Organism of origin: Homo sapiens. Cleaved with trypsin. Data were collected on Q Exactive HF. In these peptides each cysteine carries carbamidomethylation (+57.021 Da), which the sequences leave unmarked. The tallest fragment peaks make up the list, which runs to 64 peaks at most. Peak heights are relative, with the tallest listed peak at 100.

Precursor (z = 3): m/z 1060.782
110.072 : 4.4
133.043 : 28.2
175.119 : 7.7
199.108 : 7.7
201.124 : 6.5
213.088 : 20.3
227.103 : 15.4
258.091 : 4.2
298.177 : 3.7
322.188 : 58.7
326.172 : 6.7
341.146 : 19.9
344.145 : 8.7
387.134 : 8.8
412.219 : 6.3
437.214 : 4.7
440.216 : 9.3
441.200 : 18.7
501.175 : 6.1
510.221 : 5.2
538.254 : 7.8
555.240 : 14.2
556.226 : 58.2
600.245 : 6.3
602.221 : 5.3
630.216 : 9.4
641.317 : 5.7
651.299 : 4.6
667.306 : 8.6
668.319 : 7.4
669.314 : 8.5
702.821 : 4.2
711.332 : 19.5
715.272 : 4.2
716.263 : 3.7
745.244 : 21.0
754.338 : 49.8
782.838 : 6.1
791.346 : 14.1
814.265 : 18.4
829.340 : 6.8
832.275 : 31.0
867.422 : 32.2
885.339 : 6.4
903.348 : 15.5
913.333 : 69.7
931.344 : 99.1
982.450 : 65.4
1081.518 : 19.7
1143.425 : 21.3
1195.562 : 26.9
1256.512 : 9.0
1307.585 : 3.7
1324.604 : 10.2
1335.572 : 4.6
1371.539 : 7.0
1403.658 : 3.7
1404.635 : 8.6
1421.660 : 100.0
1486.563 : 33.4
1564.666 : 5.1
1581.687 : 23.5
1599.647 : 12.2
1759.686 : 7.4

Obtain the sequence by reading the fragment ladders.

The precursor ion at m/z 1060.782 carries charge 3+, so its neutral mass is 3179.324 Da.

Here is the y series, read from the C-terminus and starting from water plus a proton (19.018):
y1 175.119: +156.101 = R
y2 322.188: +147.069 = F
y3 437.214: +115.026 = D
y5 667.306: +230.092 = maybe E + T, or M + V; order not shown
y6 754.338: +87.032 = S
y7 867.422: +113.084 = L/I
y8 982.450: +115.028 = D
y9 1081.518: +99.068 = V
y10 1195.562: +114.044 = N
y11 1324.604: +129.042 = E
y12 1421.660: +97.056 = P
y13 1581.687: +160.027 = C(+57.02)
From the last y ion up to MH+: 1598.64 = an unread stretch

b fragments, read from the N-terminus, starting with one proton (1.007):
b? 630.216: +629.209 = an unread stretch
b? 745.244: +115.028 = D
b? 832.275: +87.031 = S
b? 931.344: +99.069 = V
b? 1143.425: +212.081 = maybe D + P; order not shown
b? 1256.512: +113.087 = L/I
b? 1371.539: +115.027 = D
b? 1486.563: +115.024 = D
b? 1599.647: +113.084 = L/I
b? 1759.686: +160.039 = C(+57.02)

Putting the steps together: {629.209}DSV{212.081}LDDLCPENVDLS{230.092}DFR. This is not a full sequence. Leu and Ile weigh the same, so both are written L.

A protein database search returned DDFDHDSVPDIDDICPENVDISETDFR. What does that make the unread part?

629.209: DDFDH, 629.208 by calculation
212.081: PD, 212.080 by calculation
230.092: ET, 230.090 by calculation
Whole peptide: calculated 3179.315 Da, measured 3179.324.

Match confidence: almost certain
What each peak is: imm(H) = 110.072, imm(C(cam)) = 133.043, y1 = 175.119, internal PE-CO = 199.108, internal IS = 201.124, internal PD = 213.088, internal PE = 227.103, internal CP = 258.091, y2 = 322.188, internal PDI = 326.172, internal PEN = 341.146, internal DID = 344.145, internal CPE = 387.134, y3 = 437.214, internal PENV = 440.216, internal PDID = 441.200, internal CPEN = 501.175, internal PENVD = 555.240, internal PDIDD = 556.226, a5 = 602.221, b5 = 630.216, y5 = 667.306, internal PDIDDI = 669.314, y12-NH3++ = 702.821, y12++ = 711.332, b6 = 745.244, y6 = 754.338, y13-NH3++ = 782.838, y13++ = 791.346, b7-H2O = 814.265, b7 = 832.275, y7 = 867.422, a8 = 903.348, b8-H2O = 913.333, b8 = 931.344, y8 = 982.450, y9 = 1081.518, b10 = 1143.425, y10 = 1195.562, b11 = 1256.512, y11-NH3 = 1307.585, y11 = 1324.604, b12 = 1371.539, y12-H2O = 1403.658, y12-NH3 = 1404.635, y12 = 1421.660, b13 = 1486.563, y13-NH3 = 1564.666, y13 = 1581.687, b14 = 1599.647, b15 = 1759.686